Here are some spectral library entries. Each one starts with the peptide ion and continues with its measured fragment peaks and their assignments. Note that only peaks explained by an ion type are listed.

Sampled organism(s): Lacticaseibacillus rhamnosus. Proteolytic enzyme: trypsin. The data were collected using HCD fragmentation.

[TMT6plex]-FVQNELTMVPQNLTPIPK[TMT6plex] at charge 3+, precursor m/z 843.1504
```
(230.170, 46) = tag ion
(340.161, 17) = PQN internal
(376.276, 8) = y1
(453.246, 9) = PQNL internal
(473.329, 88) = y2
(476.308, 7) = b2
(604.365, 7) = b3
(683.466, 100) = y4
(784.510, 12) = y5
(847.454, 17) = b5
(960.536, 8) = b6
(1043.573, 8) = b7-H2O
(1061.585, 12) = b7
(1174.603, 6) = b8-H2O
(1175.613, 7) = b8-H2O isotope
(1192.630, 14) = b8
(1236.750, 7) = y9
(1291.688, 21) = b9
```
Reliability: 0.99

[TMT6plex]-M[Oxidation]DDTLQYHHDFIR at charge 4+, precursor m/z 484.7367
```
(110.071, 100) = immonium H
(175.119, 32) = y1
(230.170, 19) = tag ion
(242.150, 17) = LQ internal
(301.129, 20) = YH internal
(377.206, 15) = b1
(412.713, 55) = y6(2+)
(428.235, 19) = b2-CH4SO
(435.272, 32) = y3
(492.232, 29) = b2
(494.244, 26) = y7(2+)
(543.263, 27) = b3-CH4SO
(549.269, 22) = y8-H2O(2+)
(549.761, 56) = y8-NH3(2+)
(550.252, 39) = b11(3+)
(550.301, 32) = y4
(558.274, 11) = y8(2+)
(607.260, 37) = b3
(614.816, 11) = y9(2+)
(615.318, 14) = y9(2+) isotope
(644.308, 19) = b4-CH4SO
(687.357, 72) = y5
(690.301, 19) = b4-H2O
(708.307, 37) = b4
(824.415, 32) = y6
```
Reliability: 0.99

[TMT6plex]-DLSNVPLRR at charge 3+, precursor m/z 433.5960
```
(112.087, 11) = immonium R-NH3
(157.108, 5) = y1-H2O
(175.119, 61) = y1
(183.150, 4) = PL-CO internal
(184.071, 4) = SN-H2O internal
(202.083, 5) = SN internal
(211.144, 4) = PL internal
(230.171, 8) = tag ion
(262.669, 15) = y4-NH3(2+)
(271.182, 37) = y4(2+)
(320.716, 5) = y5(2+)
(345.197, 31) = b1
(367.245, 8) = PLR internal
(427.277, 8) = y3-NH3
(427.592, 10) = precursor-H2O(3+)
(427.923, 19) = precursor-NH3(3+)
(430.286, 4) = a2
(444.304, 4) = y3
(458.282, 21) = b2
(477.796, 40) = y8(2+)
(523.345, 12) = y4-H2O
(524.330, 65) = y4-NH3
(527.302, 18) = b3-H2O
(541.357, 48) = y4
(545.313, 35) = b3
(562.830, 9) = b8(2+)
(623.397, 4) = y5-NH3
(631.361, 16) = a4
(641.342, 5) = b4-H2O
(659.356, 100) = b4
(730.431, 5) = a5
(758.425, 14) = b5
```
Reliability: 0.99

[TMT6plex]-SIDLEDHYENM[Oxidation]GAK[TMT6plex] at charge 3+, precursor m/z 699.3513
```
(110.071, 98) = immonium H
(136.076, 15) = immonium Y
(225.098, 8) = DH-CO internal
(230.170, 18) = tag ion
(253.093, 6) = DH internal
(273.135, 3) = HY-CO internal
(293.113, 3) = YE internal
(301.130, 4) = HY internal
(317.203, 5) = b1
(376.276, 20) = y1
(430.285, 4) = b2
(447.313, 10) = y2
(504.335, 41) = y3
(511.260, 5) = b7-H2O(2+)
(520.267, 62) = b7(2+)
(545.314, 31) = b3
(565.793, 3) = y8-CH4SO(2+)
(587.372, 19) = y4-CH4SO
(592.792, 3) = b8-H2O(2+)
(597.793, 3) = y8(2+)
(601.798, 19) = b8(2+)
(651.370, 7) = y4
(658.398, 11) = b4
(666.320, 30) = b9(2+)
(678.018, 40) = precursor-CH4SO(3+)
(693.349, 5) = precursor-H2O(3+)
(693.679, 15) = precursor-NH3(3+)
(701.413, 27) = y5-CH4SO
(723.341, 12) = b10(2+)
(723.842, 12) = b10(2+) isotope
(759.444, 3) = a5
(787.440, 19) = b5
(796.857, 3) = b11(2+)
(830.458, 30) = y6-CH4SO
(894.455, 13) = y6
(902.467, 100) = b6
(993.521, 17) = y7-CH4SO
(1011.532, 3) = a7
(1039.526, 12) = b7
(1057.520, 7) = y7
```
Reliability: 0.99

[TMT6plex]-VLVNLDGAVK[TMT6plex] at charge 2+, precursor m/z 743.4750
```
(230.170, 100) = tag ion
(301.245, 22) = a1
(329.239, 48) = b1
(376.276, 43) = y1
(442.324, 29) = b2
(541.391, 28) = b3
(546.383, 12) = y3
(603.402, 42) = y4
(655.434, 21) = b4
(734.963, 13) = precursor-NH3(2+)
(768.521, 11) = b5
(883.544, 23) = b6
(945.558, 26) = y7
(1011.603, 15) = b8
(1044.621, 14) = y8
(1157.718, 12) = y9
```
Reliability: 0.99